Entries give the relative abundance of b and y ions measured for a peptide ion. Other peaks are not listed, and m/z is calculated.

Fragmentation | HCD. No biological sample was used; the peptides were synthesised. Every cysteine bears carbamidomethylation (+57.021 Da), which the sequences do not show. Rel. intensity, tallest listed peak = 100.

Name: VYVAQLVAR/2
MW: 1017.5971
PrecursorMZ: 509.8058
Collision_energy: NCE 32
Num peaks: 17
175.119 6 y_1+
246.156 6 y_2+
263.139 58 b_2+
293.687 1 y_5++
329.206 1 y_6++
345.224 8 y_3+
362.207 8 b_3+
378.740 1 y_7++
433.245 1 b_4+
458.309 14 y_4+
460.272 1 y_8++
561.303 1 b_5+
586.367 24 y_5+
657.404 80 y_6+
674.387 1 b_6+
756.473 100 y_7+
919.536 16 y_8+

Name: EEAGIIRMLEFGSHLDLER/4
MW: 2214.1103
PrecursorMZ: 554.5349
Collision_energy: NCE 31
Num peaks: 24
175.119 11 y_1+
259.092 6 b_2+
358.517 1 y_9+++
391.711 16 y_6++
417.246 7 y_3+
435.227 8 y_7++
463.738 11 y_8++
532.273 19 y_4+
534.940 22 y_13+++
537.272 30 y_9++
572.635 100 y_14+++
601.794 14 y_10++
610.329 24 y_15+++
629.337 99 y_16+++
645.357 23 y_5+
653.016 98 y_17+++
658.336 5 y_11++
696.030 9 y_18+++
723.856 4 y_12++
782.416 6 y_6+
858.448 3 y_14++
869.448 2 y_7+
926.469 4 y_8+
1073.537 2 y_9+

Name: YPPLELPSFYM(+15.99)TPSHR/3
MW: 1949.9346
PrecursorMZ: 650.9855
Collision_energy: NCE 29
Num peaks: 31
175.119 18 y_1+
248.635 23 y_4++
261.123 63 b_2+
299.159 9 y_5++
312.178 4 y_2+
358.176 4 b_3+
372.677 10 y_6++
399.210 6 y_3+
454.208 14 y_7++
471.260 7 b_4+
496.263 99 y_4+
527.742 9 y_8++
571.258 2 y_9++
597.310 100 y_5+
600.303 8 b_5+
619.785 70 y_10++
676.327 22 y_11++
713.387 18 b_6+
740.848 10 y_12++
744.346 46 y_6+
797.390 7 y_13++
845.917 77 y_14++
894.443 9 y_15++
897.472 9 b_8+
907.409 29 y_7+
1044.540 31 b_9+
1054.477 4 y_8+
1141.510 12 y_9+
1238.562 99 y_10+
1351.646 8 y_11+
1480.689 3 y_12+

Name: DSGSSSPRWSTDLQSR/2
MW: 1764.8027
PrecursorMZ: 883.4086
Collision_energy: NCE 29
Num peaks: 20
175.119 6 y_1+
262.151 1 y_2+
347.120 2 b_4+
390.210 2 y_3+
503.294 40 y_4+
524.228 2 b_10++
623.320 6 y_10++
666.836 3 y_11++
710.352 3 y_12++
719.368 2 y_6+
774.338 4 b_8+
782.379 2 y_14++
806.400 3 y_7+
825.895 100 y_15++
992.480 5 y_8+
1148.497 4 b_11+
1263.524 31 b_12+
1376.608 4 b_13+
1504.666 2 b_14+
1591.698 3 b_15+

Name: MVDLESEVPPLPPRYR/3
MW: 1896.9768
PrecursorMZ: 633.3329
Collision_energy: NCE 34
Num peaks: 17
175.119 44 y_1+
231.116 19 b_2+
344.698 8 y_5++
346.143 42 b_3+
449.767 10 y_7++
459.227 4 b_4+
498.293 99 y_8++
547.827 17 y_9++
612.348 13 y_10++
655.864 71 y_11++
688.389 20 y_5+
720.386 49 y_12++
776.928 33 y_13++
834.441 100 y_14++
883.975 10 y_15++
898.526 14 y_7+
995.578 31 y_8+

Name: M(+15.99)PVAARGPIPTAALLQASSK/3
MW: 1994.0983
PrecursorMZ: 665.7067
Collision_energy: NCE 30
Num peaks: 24
147.113 44 y_1+
234.145 32 y_2+
245.095 44 b_2+
321.177 19 y_3+
344.164 47 b_3+
392.214 28 y_4+
398.710 18 b_8++
455.252 42 b_9++
520.273 44 y_5+
543.811 99 y_11++
554.303 22 b_11++
589.821 27 b_12++
625.340 39 b_13++
633.357 87 y_6+
746.441 41 y_7+
790.960 35 y_16++
817.478 79 y_8+
826.478 100 y_17++
876.012 87 y_18++
888.515 55 y_9+
909.497 76 b_9+
924.539 73 y_19++
989.563 33 y_10+
1086.615 64 y_11+

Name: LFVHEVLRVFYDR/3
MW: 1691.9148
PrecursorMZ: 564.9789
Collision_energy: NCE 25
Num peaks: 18
175.119 9 y_1+
261.160 33 b_2+
360.228 4 b_3+
428.227 2 y_6++
453.209 1 y_3+
484.769 3 y_7++
497.287 4 b_4+
497.795 3 b_8++
534.303 8 y_8++
547.329 3 b_9++
598.825 26 y_9++
600.278 2 y_4+
620.864 1 b_10++
626.330 2 b_5+
667.354 75 y_10++
716.888 100 y_11++
759.909 8 b_12++
790.423 22 y_12++

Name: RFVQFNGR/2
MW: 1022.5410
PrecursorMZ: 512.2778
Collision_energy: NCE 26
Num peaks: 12
175.119 37 y_1+
232.140 12 y_2+
360.693 5 y_6++
403.245 17 b_3+
493.252 4 y_4+
531.304 28 b_4+
621.310 7 y_5+
678.372 13 b_5+
720.379 100 y_6+
792.415 21 b_6+
849.437 25 b_7+
867.447 54 y_7+

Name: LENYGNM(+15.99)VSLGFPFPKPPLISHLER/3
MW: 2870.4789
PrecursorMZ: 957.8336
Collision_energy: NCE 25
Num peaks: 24
175.119 8 y_1+
243.134 35 b_2+
357.177 53 b_3+
482.782 3 y_8++
520.240 14 b_4+
531.309 40 y_9++
577.262 5 b_5+
641.337 6 y_5+
643.883 22 y_11++
717.417 8 y_12++
765.943 52 y_13++
838.340 6 b_7+
867.988 52 y_15++
924.530 17 y_16++
968.046 87 y_17++
1017.580 43 y_18++
1061.610 37 y_9+
1091.098 25 y_19++
1148.120 24 y_20++
1176.630 100 y_21++
1258.162 30 y_22++
1286.758 14 y_11+
1315.183 27 y_23++
1530.879 5 y_13+

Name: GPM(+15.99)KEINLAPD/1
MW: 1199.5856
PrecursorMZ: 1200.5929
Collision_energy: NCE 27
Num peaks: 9
302.117 3 b_3+
430.212 7 b_4+
559.254 10 b_5+
672.339 20 b_6+
786.381 10 b_7+
899.466 35 b_8+
899.483 35 y_8+
970.503 100 b_9+
1067.555 2 b_10+

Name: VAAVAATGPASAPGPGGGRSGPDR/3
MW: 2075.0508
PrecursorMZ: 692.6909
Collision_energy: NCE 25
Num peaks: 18
171.113 12 b_2+
175.119 6 y_1+
242.150 33 b_3+
341.218 20 b_4+
412.255 14 b_5+
483.293 10 b_6+
555.276 12 y_12++
584.340 6 b_7+
590.794 7 y_13++
641.362 6 b_8+
687.353 30 y_6+
718.355 73 y_16++
746.866 88 y_17++
797.390 76 y_18++
832.909 74 y_19++
868.427 100 y_20++
917.961 38 y_21++
953.480 8 y_22++

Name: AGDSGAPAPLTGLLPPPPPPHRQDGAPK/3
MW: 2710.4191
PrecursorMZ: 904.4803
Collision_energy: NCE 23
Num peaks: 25
129.066 2 b_2+
147.113 2 y_1+
244.093 7 b_3+
244.166 9 y_2+
331.125 6 b_4+
372.224 5 y_4+
388.146 9 b_5+
459.183 51 b_6+
627.273 15 b_8+
648.844 19 y_12++
697.370 10 y_13++
745.897 83 y_14++
802.439 11 y_15++
837.410 5 b_10+
887.492 8 y_17++
938.015 12 y_18++
1005.522 5 y_9+
1043.084 38 y_20++
1078.602 4 y_21++
1127.129 100 y_22++
1162.647 4 y_23++
1191.158 4 y_24++
1199.628 4 y_11+
1221.647 13 b_14+
1490.786 15 y_14+

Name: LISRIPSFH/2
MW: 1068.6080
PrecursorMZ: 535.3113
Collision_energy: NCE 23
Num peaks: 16
156.077 100 y_1+
227.175 9 b_2+
303.145 11 y_2+
390.177 4 y_3+
422.227 5 y_7++
470.309 6 b_4+
478.769 8 y_8++
487.230 18 y_4+
583.393 17 b_5+
600.314 4 y_5+
680.445 2 b_6+
756.415 3 y_6+
767.477 13 b_7+
843.447 38 y_7+
914.546 84 b_8+
956.531 5 y_8+

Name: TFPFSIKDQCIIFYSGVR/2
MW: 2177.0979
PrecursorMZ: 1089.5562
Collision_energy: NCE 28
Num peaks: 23
175.119 5 y_1+
249.123 8 b_2+
346.176 3 b_3+
418.241 8 y_4+
581.304 4 y_5+
728.373 14 y_6+
743.380 6 y_12++
799.922 5 y_13++
841.457 9 y_7+
843.438 10 y_14++
916.972 3 y_15++
936.483 4 b_8+
954.541 4 y_8+
965.498 100 y_16++
1039.032 4 y_17++
1064.541 4 b_9+
1114.571 9 y_9+
1242.630 12 y_10+
1357.657 25 y_11+
1485.752 26 y_12+
1598.836 7 y_13+
1685.868 6 y_14+
1832.936 4 y_15+